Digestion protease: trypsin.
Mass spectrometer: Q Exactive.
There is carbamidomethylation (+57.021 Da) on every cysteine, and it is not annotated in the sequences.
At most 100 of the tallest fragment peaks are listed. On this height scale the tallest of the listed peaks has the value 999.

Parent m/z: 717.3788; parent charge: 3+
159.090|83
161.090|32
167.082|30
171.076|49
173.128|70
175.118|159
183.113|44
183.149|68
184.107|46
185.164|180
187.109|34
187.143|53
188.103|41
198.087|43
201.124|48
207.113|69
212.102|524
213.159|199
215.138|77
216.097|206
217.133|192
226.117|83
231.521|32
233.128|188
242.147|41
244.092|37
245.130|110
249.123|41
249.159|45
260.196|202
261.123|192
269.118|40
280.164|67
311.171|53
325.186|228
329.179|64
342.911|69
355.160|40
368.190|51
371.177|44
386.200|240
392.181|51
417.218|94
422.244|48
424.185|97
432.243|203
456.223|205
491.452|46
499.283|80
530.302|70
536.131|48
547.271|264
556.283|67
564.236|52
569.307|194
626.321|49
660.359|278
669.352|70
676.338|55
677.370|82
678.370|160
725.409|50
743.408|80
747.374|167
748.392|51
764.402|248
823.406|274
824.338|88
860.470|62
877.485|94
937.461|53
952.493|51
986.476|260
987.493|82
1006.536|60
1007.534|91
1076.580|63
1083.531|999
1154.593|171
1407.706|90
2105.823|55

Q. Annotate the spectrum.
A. 188.10 a2, 198.09 b2-18, 216.10 b2, 260.20 y2, 311.17 b3-18, 325.19 int. PNL, 329.18 b3, 368.19 b4-18, 386.20 b4, 392.18 int. YID, 424.19 int. PYY, 432.24 y4, 456.22 int. PFPN, 499.28 b5, 547.27 y5, 569.31 int. PFPNL, 660.36 y6, 743.41 b7, 823.41 y7, 937.46 b9-17, 986.48 y8, 1083.53 y9, 1407.71 y12

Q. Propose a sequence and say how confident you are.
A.
* NTLGLPFPNLPYYIDGDIK (99%)

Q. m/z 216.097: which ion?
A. The ion at m/z 216.097 is b2, corresponding to the first 2 residues (NT), charge 1+.